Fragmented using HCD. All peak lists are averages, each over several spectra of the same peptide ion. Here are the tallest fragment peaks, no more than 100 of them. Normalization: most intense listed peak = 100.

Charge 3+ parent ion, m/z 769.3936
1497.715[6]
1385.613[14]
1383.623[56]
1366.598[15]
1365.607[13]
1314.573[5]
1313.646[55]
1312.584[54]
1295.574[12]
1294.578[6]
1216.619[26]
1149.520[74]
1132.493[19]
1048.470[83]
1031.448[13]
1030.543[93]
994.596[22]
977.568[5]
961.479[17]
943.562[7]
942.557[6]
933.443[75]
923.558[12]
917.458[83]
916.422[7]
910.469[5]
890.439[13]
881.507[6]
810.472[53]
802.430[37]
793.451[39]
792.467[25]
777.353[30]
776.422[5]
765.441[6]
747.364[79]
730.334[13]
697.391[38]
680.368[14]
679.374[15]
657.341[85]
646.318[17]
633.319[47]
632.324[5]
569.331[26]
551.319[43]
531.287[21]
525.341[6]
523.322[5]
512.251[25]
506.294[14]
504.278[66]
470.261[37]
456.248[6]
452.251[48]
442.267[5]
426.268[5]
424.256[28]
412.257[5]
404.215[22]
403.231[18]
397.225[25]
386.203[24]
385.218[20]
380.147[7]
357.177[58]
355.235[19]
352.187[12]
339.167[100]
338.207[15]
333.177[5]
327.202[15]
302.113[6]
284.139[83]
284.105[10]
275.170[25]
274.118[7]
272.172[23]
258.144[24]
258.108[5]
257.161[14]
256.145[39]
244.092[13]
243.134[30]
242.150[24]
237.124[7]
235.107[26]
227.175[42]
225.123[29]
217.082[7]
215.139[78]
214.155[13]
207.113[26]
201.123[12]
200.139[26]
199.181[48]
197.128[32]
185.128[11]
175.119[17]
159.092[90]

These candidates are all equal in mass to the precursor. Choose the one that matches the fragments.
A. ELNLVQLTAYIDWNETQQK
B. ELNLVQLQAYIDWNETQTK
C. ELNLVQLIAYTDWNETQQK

C = ELNLVQLIAYTDWNETQQK. b and y ions matched to peaks: 13 for A, 6 for B and 18 for C.

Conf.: 99%
Fragment assignments: 159.092 (imm. W), 185.128 (IA internal), 199.181 (LI-CO internal), 207.113 (AY-CO internal), 214.155 (QL-CO internal), 215.139 (a2), 217.082 (TD internal), 225.123 (b2-H2O), 227.175 (LI internal), 235.107 (AY internal), 242.150 (QL internal), 243.134 (b2), 244.092 (NE internal), 257.161 (y2-H2O), 258.144 (y2-NH3), 274.118 (DW-CO internal), 275.170 (y2), 302.113 (DW internal), 327.202 (NLV internal), 339.167 (b3-H2O), 355.235 (QLI internal), 357.177 (b3), 380.147 (YTD internal), 385.218 (y3-H2O), 386.203 (y3-NH3), 403.231 (y3), 426.268 (QLIA internal), 442.267 (a4), 452.251 (b4-H2O), 470.261 (b4), 504.278 (y4), 551.319 (b5-H2O), 569.331 (b5), 633.319 (y5), 679.374 (b6-H2O), 680.368 (b6-NH3), 697.391 (b6), 730.334 (y6-NH3), 747.364 (y6), 792.467 (b7-H2O), 793.451 (b7-NH3), 810.472 (b7), 916.422 (y7-NH3), 923.558 (b8), 933.443 (y7), 977.568 (b9-NH3), 994.596 (b9), 1031.448 (y8-NH3), 1048.470 (y8), 1132.493 (y9-NH3), 1149.520 (y9), 1294.578 (y10-H2O), 1312.584 (y10), 1365.607 (y11-H2O), 1366.598 (y11-NH3), 1383.623 (y11)